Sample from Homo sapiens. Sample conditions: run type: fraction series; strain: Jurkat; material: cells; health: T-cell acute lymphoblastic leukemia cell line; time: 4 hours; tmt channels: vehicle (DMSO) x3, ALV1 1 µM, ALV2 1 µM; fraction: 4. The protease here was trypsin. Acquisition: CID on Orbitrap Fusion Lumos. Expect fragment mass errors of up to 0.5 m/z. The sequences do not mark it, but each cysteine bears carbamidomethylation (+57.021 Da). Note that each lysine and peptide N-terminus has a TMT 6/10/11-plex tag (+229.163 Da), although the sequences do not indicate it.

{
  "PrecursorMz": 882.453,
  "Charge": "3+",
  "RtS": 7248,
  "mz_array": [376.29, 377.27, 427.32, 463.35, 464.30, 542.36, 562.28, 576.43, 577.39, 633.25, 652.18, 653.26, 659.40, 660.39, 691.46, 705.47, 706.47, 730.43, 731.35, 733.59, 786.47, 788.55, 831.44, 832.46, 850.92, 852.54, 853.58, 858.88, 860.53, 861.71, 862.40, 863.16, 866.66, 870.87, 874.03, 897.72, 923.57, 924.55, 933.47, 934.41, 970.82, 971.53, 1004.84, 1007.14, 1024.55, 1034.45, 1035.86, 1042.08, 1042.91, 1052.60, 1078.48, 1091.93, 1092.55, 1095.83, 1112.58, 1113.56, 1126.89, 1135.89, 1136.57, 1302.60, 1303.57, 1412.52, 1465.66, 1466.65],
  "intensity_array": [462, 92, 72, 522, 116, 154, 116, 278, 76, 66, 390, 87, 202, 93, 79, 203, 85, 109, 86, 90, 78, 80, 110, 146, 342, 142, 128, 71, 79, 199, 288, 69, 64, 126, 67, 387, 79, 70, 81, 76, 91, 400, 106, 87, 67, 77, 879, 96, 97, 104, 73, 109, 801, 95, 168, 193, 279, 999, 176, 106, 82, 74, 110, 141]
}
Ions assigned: b18^2 = 1135.89 | b16^2 = 1035.86 | y2 = 463.35 | y1 = 376.29 | b10^2 = 652.18 | b14^2 = 897.72 | b13^2 = 862.40 | y3 = 576.43 | y4 = 705.47 | b4 = 659.40 | b3-H2O = 542.36 | a6 = 832.46 | y5 = 852.54 | y2 M+1 = 464.30 | b11 = 1465.66 | b17^2 = 1091.93 | b10 = 1302.60 | y7 = 1052.60 | b4 M+1 = 660.39 | y1 M+1 = 377.27 | b11^2 = 733.59 | y4 M+1 = 706.47 | b10 M+1 = 1303.57 | b12-H2O^2 = 788.55 | b6 = 860.53 | y6 = 923.57 | y3 M+1 = 577.39
Rank 1: QTTVSNS(+27.99)QQAYQEAFEISK [0.60] or QTTVS(+27.99)NSQQAYQEAFEISK [0.20]
Too few site-determining ions to place the modification firmly.
Organism: Homo sapiens
Neutral mass: 2644.337 Da